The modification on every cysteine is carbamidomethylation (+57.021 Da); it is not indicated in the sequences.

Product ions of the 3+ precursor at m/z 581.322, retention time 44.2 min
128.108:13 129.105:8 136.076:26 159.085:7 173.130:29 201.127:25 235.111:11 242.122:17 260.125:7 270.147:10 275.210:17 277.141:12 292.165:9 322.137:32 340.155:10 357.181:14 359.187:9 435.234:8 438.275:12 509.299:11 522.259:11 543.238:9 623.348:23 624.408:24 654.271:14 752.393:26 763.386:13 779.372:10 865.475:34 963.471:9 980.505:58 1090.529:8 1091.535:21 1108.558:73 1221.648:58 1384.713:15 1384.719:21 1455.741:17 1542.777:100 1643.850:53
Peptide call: ASTPYIEKQVDHLIK
Confidence: 60%
Close rivals: other [40%]
What each peak is:
128.108 13 unknown
129.105 8 y1-H2O
136.076 26 imm(Y)
159.085 7 unknown
173.130 29 unknown
201.127 25 unknown
235.111 11 unknown
242.122 17 b3-H2O
260.125 7 b3
270.147 10 unknown
275.210 17 unknown
277.141 12 unknown
292.165 9 unknown
322.137 32 unknown
340.155 10 unknown
357.181 14 b4
359.187 9 unknown
435.234 8 unknown
438.275 12 unknown
509.299 11 unknown
522.259 11 unknown
543.238 9 unknown
623.348 23 unknown
624.408 24 unknown
654.271 14 unknown
752.393 26 unknown
763.386 13 unknown
779.372 10 unknown
865.475 34 unknown
963.471 9 unknown
980.505 58 unknown
1090.529 8 unknown
1091.535 21 unknown
1108.558 73 unknown
1221.648 58 unknown
1384.713 15 unknown
1384.719 21 unknown
1455.741 17 unknown
1542.777 100 unknown
1643.850 53 unknown

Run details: Protease for the digest: trypsin.